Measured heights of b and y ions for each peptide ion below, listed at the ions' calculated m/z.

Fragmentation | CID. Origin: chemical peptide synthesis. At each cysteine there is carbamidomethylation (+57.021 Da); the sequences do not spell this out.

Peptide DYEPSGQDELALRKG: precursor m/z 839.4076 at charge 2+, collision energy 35
279.098 30 b2+
360.235 60 y3+
408.140 20 b3+
473.319 70 y4+
543.799 30 y10++
544.357 130 y5+
587.315 30 y11++
592.225 30 b5+
635.841 999 y12++
657.441 110 y6+
700.362 60 y13++
737.844 20 b13++
777.305 40 b7+
781.894 909 y14++
786.483 330 y7+
801.892 50 b14++
892.332 40 b8+
901.510 110 y8+
1021.375 30 b9+
1029.569 50 y9+
1086.590 100 y10+
1134.459 20 b10+
1173.622 60 y11+
1205.496 20 b11+
1270.675 310 y12+
1318.580 20 b12+
1474.681 20 b13+

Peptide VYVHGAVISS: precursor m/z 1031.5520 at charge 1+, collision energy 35
499.266 100 b4+
556.288 50 b5+
627.325 300 b6+
670.352 150 y7+
726.393 799 b7+
769.420 50 y8+
839.477 999 b8+
926.509 330 b9+
932.484 10 y9+

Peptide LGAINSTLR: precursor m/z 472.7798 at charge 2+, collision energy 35
171.113 140 b2+
175.119 60 y1+
242.150 290 b3+
288.203 50 y2+
352.208 20 y6++
355.234 190 b4+
387.727 100 y7++
389.251 130 y3+
416.238 40 y8++
476.283 10 y4+
556.309 20 b6+
590.326 999 y5+
657.357 10 b7+
703.410 300 y6+
770.441 20 b8+
774.447 190 y7+
831.468 190 y8+

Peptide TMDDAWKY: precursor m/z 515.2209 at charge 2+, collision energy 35
182.081 350 y1+
233.095 220 b2+
310.176 170 y2+
348.122 60 b3+
424.684 180 b7++
463.149 60 b4+
464.697 40 y7++
496.255 140 y3+
534.186 50 b5+
567.293 80 y4+
682.320 120 y5+
720.266 250 b6+
797.346 999 y6+
848.361 390 b7+
928.387 20 y7+

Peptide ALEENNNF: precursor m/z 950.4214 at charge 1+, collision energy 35
314.171 14 b3+
394.172 55 y3+
443.214 55 b4+
508.215 278 y4+
557.257 250 b5+
637.258 444 y5+
671.299 486 b6+
766.300 472 y6+
785.342 999 b7+
879.384 28 y7+

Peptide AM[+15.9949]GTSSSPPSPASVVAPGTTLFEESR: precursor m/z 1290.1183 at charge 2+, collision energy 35
520.236 20 y4+
667.305 30 y5+
735.298 30 b8+
780.389 20 y6+
881.436 40 y7+
919.383 30 b10+
971.499 559 y19++
982.484 10 y8+
1015.015 40 y20++
1039.505 30 y9+
1087.472 20 b12+
1102.047 20 y22++
1136.558 999 y10+
1174.505 20 b13+
1181.082 50 y24++
1207.595 470 y11+
1273.573 40 b14+
1306.664 170 y12+
1372.641 150 b15+
1405.732 40 y13+
1443.678 280 b16+
1492.764 60 y14+
1660.854 160 y16+
1698.800 10 b19+
1747.886 20 y17+
1844.939 30 y18+
1912.932 10 b21+
1941.992 190 y19+